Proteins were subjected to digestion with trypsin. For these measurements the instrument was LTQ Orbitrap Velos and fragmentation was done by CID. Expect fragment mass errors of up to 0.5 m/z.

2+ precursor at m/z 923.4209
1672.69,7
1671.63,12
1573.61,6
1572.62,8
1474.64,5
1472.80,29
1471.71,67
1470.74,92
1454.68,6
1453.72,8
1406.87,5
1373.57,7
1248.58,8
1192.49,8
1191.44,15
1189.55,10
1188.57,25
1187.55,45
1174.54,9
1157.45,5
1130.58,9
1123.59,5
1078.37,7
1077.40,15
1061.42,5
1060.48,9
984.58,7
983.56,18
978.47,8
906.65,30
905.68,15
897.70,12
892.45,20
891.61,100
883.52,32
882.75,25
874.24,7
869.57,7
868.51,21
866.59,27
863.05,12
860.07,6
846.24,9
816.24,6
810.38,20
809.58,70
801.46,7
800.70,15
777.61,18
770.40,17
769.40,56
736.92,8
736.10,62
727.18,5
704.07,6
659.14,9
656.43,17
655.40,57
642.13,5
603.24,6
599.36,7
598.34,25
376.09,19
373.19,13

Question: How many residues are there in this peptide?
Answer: It contains 17 residues.

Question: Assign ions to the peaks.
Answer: y(3) at 373.19, y(6) at 598.34, y(7) at 655.40, y(8) at 769.40, y(9) at 868.51, y(10) at 983.56, y(11) at 1130.58, y(12) at 1187.55, y(13) at 1373.57, y(14) at 1470.74, y(14) 2+ at 736.10, y(15) 2+ at 809.58, y(16) 2+ at 866.59, b(3) at 376.09, b(5) at 659.14, b(8) at 978.47, b(9) at 1077.40, b(10) at 1191.44, b(11) at 1248.58, b(15) at 1572.62, b(16) at 1671.63, y(14)-NH3 at 1453.72, b(5)-NH3 at 642.13, b(7)-NH3 at 846.24, y(6) isotope at 599.36, y(7) isotope at 656.43, y(8) isotope at 770.40, y(9) isotope at 869.57, y(10) isotope at 984.58, b(9) isotope at 1078.37, y(12) isotope at 1188.57, b(10) isotope at 1192.49, y(14)-NH3 isotope at 1454.68, y(14) isotope at 1471.71, b(15) isotope at 1573.61, b(16) isotope at 1672.69

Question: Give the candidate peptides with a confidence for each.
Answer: NNM(+15.99)PWGM(+15.99)DVNGPGAVVR
How sure: secure

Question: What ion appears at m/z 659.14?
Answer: The annotation at m/z 659.14 is b(5), which stands for the first 5 residues (NNMPW), charge 1+.